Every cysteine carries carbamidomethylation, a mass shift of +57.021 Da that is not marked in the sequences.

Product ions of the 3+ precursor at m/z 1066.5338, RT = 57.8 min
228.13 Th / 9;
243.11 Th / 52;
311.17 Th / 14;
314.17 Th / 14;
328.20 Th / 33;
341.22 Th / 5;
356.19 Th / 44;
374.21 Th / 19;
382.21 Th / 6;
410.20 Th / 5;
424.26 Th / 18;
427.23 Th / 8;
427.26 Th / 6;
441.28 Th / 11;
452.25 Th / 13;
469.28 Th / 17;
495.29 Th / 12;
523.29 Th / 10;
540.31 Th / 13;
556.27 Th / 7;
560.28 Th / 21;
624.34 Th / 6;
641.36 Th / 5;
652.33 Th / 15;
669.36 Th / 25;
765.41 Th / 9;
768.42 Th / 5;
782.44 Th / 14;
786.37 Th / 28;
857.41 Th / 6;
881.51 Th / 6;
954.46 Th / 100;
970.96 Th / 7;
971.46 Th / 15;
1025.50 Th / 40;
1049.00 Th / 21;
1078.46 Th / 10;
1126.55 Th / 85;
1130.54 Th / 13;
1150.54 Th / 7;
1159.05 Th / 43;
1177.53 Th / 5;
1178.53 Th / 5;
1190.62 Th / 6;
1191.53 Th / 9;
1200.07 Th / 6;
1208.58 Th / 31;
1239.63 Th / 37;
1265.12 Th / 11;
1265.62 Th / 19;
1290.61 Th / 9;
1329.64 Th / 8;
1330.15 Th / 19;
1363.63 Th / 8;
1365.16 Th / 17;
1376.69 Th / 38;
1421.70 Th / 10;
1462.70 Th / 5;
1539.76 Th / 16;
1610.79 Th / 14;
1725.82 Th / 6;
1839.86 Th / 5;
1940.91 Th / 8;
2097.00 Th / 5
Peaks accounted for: 374.21 (y4); 560.28 (y6 +GE); 786.37 (y8 +PE); 857.41 (y9 +A); 954.46 (y10 +P); 1025.50 (y11 +A); 1126.55 (y12 +T); 1239.63 (y13 +I); 1376.69 (y14 +H); 1539.76 (y15 +Y); 1610.79 (y16 +A); 1725.82 (y17 +D); 1839.86 (y18 +N); 1940.91 (y19 +T); 970.96 (y19^2); 2097.00 (y21 +GV); 1049.00 (y21^2); 1130.54 (y22^2 +Y); 1159.05 (y23^2 +G); 1208.58 (y24^2 +V); 1265.12 (y25^2 +I); 1329.64 (y26^2 +E); 1365.16 (y27^2 +A); 1421.70 (y28^2 +L); 243.11 (b3 +GAN); 356.19 (b4 +I); 469.28 (b5 +L); 540.31 (b6 +A); 669.36 (b7 +E); 782.44 (b8 +I); 881.51 (b9 +V); 1150.54 (y23-17^2); 1200.07 (y24-17^2); 452.25 (b5-17); 523.29 (b6-17); 652.33 (b7-17); 765.41 (b8-17); 328.20 (a4); 441.28 (a5); 641.36 (a7); 228.13 (internal NI); 314.17 (internal LAE); 341.22 (internal NIL); 427.26 (internal ILAE); 971.46 (y19^2 iso1); 1265.62 (y25^2 iso1); 1330.15 (y26^2 iso1)
Peptide candidates:
1. GANILAEIVGYGVTNDAYHITAPAPEGEGAAR 99%
Modifications: none
Formula: C140H217N39O47
Precursor error: +0.2 ppm
Share of listed intensity explained: 87%
Backbone bonds with an ion: 23 of 31
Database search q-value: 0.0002
From protein: 3-oxoacyl-[acyl-carrier-protein] synthase 2 (Cthe_0932, A3DDY7)
Species: Acetivibrio thermocellus
Precursor neutral mass: 3196.580 Da
Order not shown by the fragments: G1-N3, G12-V13, P25-E26, G27-E28, G29-R32

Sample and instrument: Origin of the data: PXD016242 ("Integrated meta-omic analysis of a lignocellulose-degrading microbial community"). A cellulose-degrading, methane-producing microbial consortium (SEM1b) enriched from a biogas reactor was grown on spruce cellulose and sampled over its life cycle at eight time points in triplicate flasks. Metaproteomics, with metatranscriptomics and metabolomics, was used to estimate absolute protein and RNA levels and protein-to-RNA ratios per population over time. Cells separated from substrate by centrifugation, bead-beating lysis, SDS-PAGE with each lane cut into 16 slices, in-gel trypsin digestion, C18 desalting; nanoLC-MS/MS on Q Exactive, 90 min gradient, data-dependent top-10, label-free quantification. Conditions of this sample: organism: SEM1b microbial consortium (Ruminiclostridium thermocellum, Coprothermobacter proteolyticus, Methanothermobacter thermautotrophicus and others); material: cells from culture; medium: spruce cellulose medium; time: 23 h. Protease used: trypsin. Instrument: Q Exactive; fragmentation: HCD.